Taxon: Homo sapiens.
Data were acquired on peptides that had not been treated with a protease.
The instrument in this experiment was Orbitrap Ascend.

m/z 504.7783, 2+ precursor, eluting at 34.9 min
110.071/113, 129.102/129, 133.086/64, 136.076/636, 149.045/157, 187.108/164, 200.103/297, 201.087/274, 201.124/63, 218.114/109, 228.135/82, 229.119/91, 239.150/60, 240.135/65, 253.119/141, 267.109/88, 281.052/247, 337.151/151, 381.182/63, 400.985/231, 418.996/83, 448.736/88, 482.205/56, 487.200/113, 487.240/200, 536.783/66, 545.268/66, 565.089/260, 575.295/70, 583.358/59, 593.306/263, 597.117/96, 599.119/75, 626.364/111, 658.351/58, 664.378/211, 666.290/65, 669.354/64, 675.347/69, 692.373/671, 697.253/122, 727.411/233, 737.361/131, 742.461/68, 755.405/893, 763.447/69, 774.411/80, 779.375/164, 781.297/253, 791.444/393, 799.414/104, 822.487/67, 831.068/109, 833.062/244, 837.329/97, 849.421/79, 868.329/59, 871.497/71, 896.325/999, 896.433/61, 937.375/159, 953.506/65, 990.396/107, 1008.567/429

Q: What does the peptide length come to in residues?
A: Length: 9 residues.

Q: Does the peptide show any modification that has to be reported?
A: Reportable modification: yes; cyclisation to pyroglutamate on the N-terminus.

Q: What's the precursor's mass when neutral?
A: The value is 1007.542 Da, the product of (m/z − 1.00728) and 2.

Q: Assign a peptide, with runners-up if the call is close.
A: (pyro)-QPQKQVVQA (confident)

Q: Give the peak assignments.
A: 200.103 is y2-H2O, 201.087 is y2-NH3, 218.114 is y2, 337.151 is b3, 575.295 is b5-H2O, 593.306 is b5, 664.378 is a6, 675.347 is b6-NH3, 692.373 is b6, 763.447 is a7, 774.411 is b7-NH3, 791.444 is b7

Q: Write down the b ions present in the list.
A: b3, b5, b6 and b7.

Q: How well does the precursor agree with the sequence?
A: The calculated value is m/z 504.7773, and the resulting error is +2.0 ppm.

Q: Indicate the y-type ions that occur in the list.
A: y2.